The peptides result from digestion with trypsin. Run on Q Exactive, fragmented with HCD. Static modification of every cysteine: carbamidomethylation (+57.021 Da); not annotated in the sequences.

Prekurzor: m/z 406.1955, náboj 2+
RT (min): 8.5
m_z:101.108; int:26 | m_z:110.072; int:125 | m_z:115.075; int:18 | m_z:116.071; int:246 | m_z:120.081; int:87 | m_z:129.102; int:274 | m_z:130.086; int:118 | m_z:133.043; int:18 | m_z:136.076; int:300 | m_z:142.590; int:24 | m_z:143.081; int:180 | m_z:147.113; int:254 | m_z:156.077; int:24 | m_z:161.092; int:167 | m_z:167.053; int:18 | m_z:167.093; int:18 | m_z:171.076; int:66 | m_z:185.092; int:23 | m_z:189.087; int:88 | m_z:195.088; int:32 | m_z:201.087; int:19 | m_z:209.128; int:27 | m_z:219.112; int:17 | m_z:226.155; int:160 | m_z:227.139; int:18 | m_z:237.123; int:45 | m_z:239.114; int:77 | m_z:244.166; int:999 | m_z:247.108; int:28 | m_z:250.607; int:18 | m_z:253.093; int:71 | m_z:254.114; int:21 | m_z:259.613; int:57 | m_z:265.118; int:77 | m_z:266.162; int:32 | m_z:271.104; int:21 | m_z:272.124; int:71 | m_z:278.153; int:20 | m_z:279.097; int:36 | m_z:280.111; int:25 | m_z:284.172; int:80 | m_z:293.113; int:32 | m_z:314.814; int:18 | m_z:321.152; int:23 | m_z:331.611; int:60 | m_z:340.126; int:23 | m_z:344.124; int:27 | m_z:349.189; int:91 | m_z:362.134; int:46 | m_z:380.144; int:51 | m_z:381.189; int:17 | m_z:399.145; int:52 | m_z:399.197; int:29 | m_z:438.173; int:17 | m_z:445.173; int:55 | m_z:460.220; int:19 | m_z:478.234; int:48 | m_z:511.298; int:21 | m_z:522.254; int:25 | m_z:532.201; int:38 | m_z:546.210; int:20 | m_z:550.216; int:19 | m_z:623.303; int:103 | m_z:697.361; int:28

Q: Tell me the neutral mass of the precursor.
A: From (m/z − 1.00728) × 2 we get 810.376 Da.

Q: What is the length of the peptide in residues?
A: It contains 7 residues.

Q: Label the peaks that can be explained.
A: 147.11 [y1] | 244.17 [y2] | 522.25 [y4] | 623.30 [y5] | 189.09 [b2] | 129.10 [y1-H2O] | 130.09 [y1-NH3] | 226.16 [y2-H2O] | 227.14 [y2-NH3] | 171.08 [b2-H2O] | 272.12 [b3-H2O] | 550.22 [b5-H2O] | 161.09 [a2] | 237.12 [TY-CO internal] | 247.11 [TY-H2O internal] | 265.12 [TY internal] | 279.10 [YD internal] | 362.13 [TYD-H2O internal] | 380.14 [TYD internal] | 101.11 [imm. K] | 136.08 [imm. Y]

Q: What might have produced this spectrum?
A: STTYDPK
Est. probability: 0.95
Runners-up: -

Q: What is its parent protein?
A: Ectonucleotide pyrophosphatase/phosphodiesterase family member 2 isoform X1 (LOC100380685, A0A1S3M2P8), residues 396 to 402; number of other genes with the same peptide: 1.

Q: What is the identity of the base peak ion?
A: m/z 244.166 = y2; the last 2 residues (PK), charge 1+.

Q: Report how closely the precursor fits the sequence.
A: The calculated m/z comes out at 406.1953, for an error of +0.6 ppm.